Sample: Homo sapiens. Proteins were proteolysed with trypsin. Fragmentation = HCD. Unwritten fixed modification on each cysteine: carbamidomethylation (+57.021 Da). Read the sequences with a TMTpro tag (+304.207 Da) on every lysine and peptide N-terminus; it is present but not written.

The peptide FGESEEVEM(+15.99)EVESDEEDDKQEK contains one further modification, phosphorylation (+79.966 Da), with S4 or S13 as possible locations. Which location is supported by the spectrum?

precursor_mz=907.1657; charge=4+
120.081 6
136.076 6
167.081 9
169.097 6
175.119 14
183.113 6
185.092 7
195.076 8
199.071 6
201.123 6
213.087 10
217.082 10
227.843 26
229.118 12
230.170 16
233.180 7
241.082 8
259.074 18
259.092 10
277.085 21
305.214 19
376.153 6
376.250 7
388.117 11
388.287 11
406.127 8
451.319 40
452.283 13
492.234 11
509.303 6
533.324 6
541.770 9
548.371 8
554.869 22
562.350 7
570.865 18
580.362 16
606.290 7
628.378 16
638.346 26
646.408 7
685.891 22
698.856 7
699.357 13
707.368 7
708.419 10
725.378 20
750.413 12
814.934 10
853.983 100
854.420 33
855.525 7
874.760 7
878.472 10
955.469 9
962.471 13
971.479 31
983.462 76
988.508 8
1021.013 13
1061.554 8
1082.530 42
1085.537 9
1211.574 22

FGESEEVEM(+15.99)EVES(+79.97)DEEDDKQEK, modified at S13. A fit to b5+ at 854.420, b6+ at 983.462 and b7+ at 1082.530 is obtained with S13 and not with S4.

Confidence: confident, 99%
Assigned peaks: 451.32 is y1+; 580.36 is y2+; 708.42 is y3+; 570.87 is y4++; 628.38 is y5++; 685.89 is y6++; 750.41 is y7++; 814.93 is y8++; 452.28 is b1+; 509.30 is b2+; 638.35 is b3+; 725.38 is b4+; 854.42 is b5+; 983.46 is b6+; 1082.53 is b7+; 1211.57 is b8+; 562.35 is y2-H2O+; 971.48 is y11-H3PO4++; 1021.01 is y12-H3PO4++; 1085.54 is y13-H3PO4++; 707.37 is b4-H2O+; 955.47 is a6+; 199.07 is int(ES-H2O); 201.12 is int(EV-CO); 217.08 is int(ES); 229.12 is int(EV); 241.08 is int(EE-H2O); 259.07 is int(EM(+15.99)-H2O); 259.09 is int(EE); 277.09 is int(EM(+15.99)); 376.15 is int(VEM(+15.99)); 388.12 is int(EM(+15.99)E-H2O); 406.13 is int(EM(+15.99)E); 120.08 is Imm-F; 305.21 is intact tag